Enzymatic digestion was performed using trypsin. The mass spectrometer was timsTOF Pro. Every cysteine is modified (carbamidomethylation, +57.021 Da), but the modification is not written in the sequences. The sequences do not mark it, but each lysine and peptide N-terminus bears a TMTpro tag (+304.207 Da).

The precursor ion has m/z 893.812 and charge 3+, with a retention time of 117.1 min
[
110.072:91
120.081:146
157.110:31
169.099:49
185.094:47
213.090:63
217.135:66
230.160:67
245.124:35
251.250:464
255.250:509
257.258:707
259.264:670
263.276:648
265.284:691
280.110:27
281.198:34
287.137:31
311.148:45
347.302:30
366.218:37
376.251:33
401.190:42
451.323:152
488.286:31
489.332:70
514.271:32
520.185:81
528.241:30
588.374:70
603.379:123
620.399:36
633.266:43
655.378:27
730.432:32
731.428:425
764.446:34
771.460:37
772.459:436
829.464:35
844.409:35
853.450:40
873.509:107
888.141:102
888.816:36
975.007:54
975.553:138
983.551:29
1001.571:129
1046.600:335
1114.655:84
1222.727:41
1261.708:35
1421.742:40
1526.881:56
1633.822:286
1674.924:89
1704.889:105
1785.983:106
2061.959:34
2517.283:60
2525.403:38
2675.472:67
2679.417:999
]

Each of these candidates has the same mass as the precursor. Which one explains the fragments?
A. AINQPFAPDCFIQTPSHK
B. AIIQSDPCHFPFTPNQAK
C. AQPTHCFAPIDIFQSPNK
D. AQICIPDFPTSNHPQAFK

It's A: AINQPFAPDCFIQTPSHK.

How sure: 99%
Fragment annotation:
y1: 451.323
y2: 588.374
y4: 772.459
y5: 873.509
y6: 1001.571
y7: 1114.655
y8: 1261.708
y9: 1421.742
y11: 1633.822
y12: 1704.889
y14++: 975.007
b1: 376.251
b2: 489.332
b3: 603.379
b4: 731.428
b6: 975.553
b7: 1046.600
y6-H2O: 983.551
y12-NH3++: 844.409
prec-NH3+++: 888.141
prec: 2679.417
internal PDCF: 520.185
internal PFAPD: 528.241
internal PDCFI: 633.266
Imm-H: 110.072
Imm-F: 120.081